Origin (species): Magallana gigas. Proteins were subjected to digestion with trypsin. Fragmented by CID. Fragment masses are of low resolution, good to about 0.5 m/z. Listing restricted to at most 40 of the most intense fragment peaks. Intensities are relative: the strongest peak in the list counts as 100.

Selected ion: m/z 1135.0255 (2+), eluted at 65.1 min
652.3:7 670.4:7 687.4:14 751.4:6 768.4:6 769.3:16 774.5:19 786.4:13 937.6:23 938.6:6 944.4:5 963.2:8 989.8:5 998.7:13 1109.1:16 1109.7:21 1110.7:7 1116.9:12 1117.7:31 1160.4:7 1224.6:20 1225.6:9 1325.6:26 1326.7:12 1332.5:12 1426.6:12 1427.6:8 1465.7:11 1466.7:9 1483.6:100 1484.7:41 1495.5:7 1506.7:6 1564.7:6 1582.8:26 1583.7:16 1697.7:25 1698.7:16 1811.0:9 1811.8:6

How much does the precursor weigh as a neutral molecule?
Multiplying (m/z − 1.00728) by 2 gives a neutral mass of 2268.036 Da.

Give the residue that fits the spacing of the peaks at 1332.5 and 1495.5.
The gap is 163.0, which matches tyrosine (Y), residue mass 163.1.

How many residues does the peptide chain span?
It contains 21 residues.

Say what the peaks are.
687.4 b6 or y6, 768.4 b7-H2O, 769.3 b7-NH3, 774.5 y7, 786.4 b7, 937.6 y8, 938.6 y8 13C, 944.4 b9, 963.2 y18^2, 989.8 y19-H2O^2, 998.7 y19^2, 1109.7 y10, 1110.7 y10 13C, 1160.4 b11, 1224.6 y11, 1225.6 y11 13C, 1325.6 y12, 1326.7 y12 13C, 1332.5 b13, 1426.6 y13, 1427.6 y13 13C, 1465.7 y14-H2O, 1466.7 y14-H2O 13C, 1483.6 y14, 1484.7 y14 13C, 1495.5 b14, 1582.8 y15, 1583.7 y15 13C, 1697.7 y16, 1698.7 y16 13C, 1811.0 y17

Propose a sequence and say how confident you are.
SWANLDVGTTDGDYSNDVIAR
ID confidence: 99%

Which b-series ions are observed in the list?
b7, b9, b11, b13 and b14.

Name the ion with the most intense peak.
You are looking at y14 at m/z 1483.6, which corresponds to the last 14 residues (GTTDGDYSNDVIAR), charge 1+.